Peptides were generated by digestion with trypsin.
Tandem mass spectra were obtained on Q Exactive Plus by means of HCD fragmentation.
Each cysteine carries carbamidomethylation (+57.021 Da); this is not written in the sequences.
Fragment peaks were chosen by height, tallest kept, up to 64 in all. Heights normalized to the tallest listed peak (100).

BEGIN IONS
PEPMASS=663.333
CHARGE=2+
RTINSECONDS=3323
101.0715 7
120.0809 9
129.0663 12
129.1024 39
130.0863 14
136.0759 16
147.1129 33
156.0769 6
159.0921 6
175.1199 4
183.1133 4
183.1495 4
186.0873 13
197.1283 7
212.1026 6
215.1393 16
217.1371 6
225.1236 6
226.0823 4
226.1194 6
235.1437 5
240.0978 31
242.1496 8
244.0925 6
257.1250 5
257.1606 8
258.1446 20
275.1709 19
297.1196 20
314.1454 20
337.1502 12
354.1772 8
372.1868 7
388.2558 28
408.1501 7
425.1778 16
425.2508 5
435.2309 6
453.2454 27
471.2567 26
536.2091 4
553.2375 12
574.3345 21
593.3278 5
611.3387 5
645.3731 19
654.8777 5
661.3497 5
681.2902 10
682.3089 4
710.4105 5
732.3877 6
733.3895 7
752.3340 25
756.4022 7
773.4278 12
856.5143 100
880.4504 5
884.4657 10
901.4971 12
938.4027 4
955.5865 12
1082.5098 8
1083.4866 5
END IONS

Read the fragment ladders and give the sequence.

Since the precursor at m/z 663.333 has charge 2+, its neutral mass is 1324.651 Da.

Here is the y series, read from the C-terminus and starting from water plus a proton (19.018):
y1 147.1129: +128.0951 = K
y2 275.1709: +128.0580 = Q
y3 388.2558: +113.0849 = L/I
y4 574.3345: +186.0787 = W
y5 645.3731: +71.0386 = A
y6 773.4278: +128.0547 = Q
y7 901.4971: +128.0693 = Q
Whole peptide (MH+) minus the last y ion: 424.16 = a gap, left open

Here is the b series, read from the N-terminus and starting from a proton (1.007):
b? 240.0978: +239.0905 = a gap, left open
b? 297.1196: +57.0218 = G
b? 425.1778: +128.0582 = Q
b? 553.2375: +128.0597 = Q
b? 681.2902: +128.0527 = Q
b? 752.3340: +71.0438 = A
b? 938.4027: +186.0687 = W
MH+ minus water minus the last b ion: 369.25 = a gap, left open

These steps get as far as (239.0905 Da)GQQQAWLQK, leaving the gaps open. Each L may be isoleucine.

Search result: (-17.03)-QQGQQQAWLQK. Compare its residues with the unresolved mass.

Gap 239.0905 -> (-17.03)-QQ (239.091)
Calculated mass 1324.652 Da; observed 1324.651 Da.

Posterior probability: 0.99
Identified fragments:
m/z 101.0715: Q immonium
m/z 129.1024: y1-H2O
m/z 130.0863: y1-NH3
m/z 147.1129: y1
m/z 159.0921: W immonium
m/z 186.0873: int. QG
m/z 212.1026: a2
m/z 240.0978: b2
m/z 242.1496: int. LQ
m/z 257.1250: int. QQ
m/z 257.1606: y2-H2O
m/z 258.1446: y2-NH3
m/z 275.1709: y2
m/z 297.1196: b3
m/z 314.1454: int. QGQ
m/z 388.2558: y3
m/z 408.1501: b4-NH3
m/z 425.1778: b4
m/z 536.2091: b5-NH3
m/z 553.2375: b5
m/z 574.3345: y4
m/z 645.3731: y5
m/z 681.2902: b6
m/z 752.3340: b7
m/z 756.4022: y6-NH3
m/z 773.4278: y6
m/z 884.4657: y7-NH3
m/z 901.4971: y7
m/z 938.4027: b8
Another precursor seems to contribute: ENKVPIAESLVK (2+, m/z 663.88): b2 244.0925, b3 372.1868, b4 471.2567, y8 856.5143, y9 955.5865